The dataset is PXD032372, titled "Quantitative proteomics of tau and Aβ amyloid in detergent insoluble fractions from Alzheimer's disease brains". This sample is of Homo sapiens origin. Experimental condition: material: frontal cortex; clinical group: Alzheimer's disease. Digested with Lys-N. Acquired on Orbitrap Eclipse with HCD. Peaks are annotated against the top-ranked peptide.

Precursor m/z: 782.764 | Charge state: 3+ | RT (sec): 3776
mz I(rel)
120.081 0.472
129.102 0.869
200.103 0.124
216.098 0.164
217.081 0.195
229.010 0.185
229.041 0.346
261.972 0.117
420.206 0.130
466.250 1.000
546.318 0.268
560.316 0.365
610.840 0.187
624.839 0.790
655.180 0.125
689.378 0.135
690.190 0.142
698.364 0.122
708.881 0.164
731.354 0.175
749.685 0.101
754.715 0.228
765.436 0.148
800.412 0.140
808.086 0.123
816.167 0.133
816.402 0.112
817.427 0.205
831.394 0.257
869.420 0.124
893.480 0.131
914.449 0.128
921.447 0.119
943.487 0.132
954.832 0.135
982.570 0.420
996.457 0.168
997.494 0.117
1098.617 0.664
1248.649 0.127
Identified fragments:
420.206	y4
689.378	y7
817.427	y8
1098.617	y11
982.570	b9
560.316	b10++
1248.649	b11
624.839	b11++
708.881	b13++
765.436	b14++
129.102	y1-H2O
800.412	y8-NH3
Top candidate: KRLEAELAAHEPAIQGVLDTGK, fairly confident
Mods: none
Calculated mass: 2345.2703 Da
Share of listed intensity explained: 42%
Bond coverage: 7 of 21
Source protein: Spectrin alpha chain, non-erythrocytic 1 (SPTAN1, Q13813)
Location: 1807-1828
Protein's organism: Homo sapiens
Observed mass: 2345.270 Da
Order not shown by the fragments: K1-A9, P12-A13, G16-L18, D19-K22